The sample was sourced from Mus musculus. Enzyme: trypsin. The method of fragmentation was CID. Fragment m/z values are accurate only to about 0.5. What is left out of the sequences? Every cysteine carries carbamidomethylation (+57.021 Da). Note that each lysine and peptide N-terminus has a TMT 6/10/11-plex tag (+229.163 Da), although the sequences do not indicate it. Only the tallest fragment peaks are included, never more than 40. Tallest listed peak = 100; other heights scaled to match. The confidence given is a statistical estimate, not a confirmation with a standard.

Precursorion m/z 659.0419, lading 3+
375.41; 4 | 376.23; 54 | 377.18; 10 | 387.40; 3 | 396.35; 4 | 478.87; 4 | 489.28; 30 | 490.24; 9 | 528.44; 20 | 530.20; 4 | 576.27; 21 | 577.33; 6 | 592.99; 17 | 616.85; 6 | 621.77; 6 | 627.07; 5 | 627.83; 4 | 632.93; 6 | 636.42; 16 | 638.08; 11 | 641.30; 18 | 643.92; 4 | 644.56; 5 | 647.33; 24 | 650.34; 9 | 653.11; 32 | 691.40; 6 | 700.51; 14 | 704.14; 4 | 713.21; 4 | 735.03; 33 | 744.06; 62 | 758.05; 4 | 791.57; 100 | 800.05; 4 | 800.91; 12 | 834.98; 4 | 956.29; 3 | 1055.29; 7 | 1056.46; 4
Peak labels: {"y1": 376.23, "y2": 489.28, "y3": 576.27, "y5^2+": 396.35, "b4": 713.21, "b7": 956.29, "b7^2+": 478.87, "b8^2+": 528.44, "b9^2+": 592.99, "b10^2+": 636.42, "b11^2+": 700.51, "b12^2+": 744.06, "b13^2+": 800.91, "b11-18^2+": 691.40, "b12-18^2+": 735.03, "y5 or b13-18^2+": 791.57, "precursor-18^3+": 653.11, "y1 13C": 377.18, "y2 13C": 490.24, "y3 13C": 577.33}
Candidate sequences:
1. LQIEGEGVESQSIK: high
Mods: only the fixed ones
Elemental formula: C80[13C]8H149N19[15N]2O29
Calculated mass: 1974.1039 Da
Cleavages seen: 8 of 13
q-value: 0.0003
Species: Mus musculus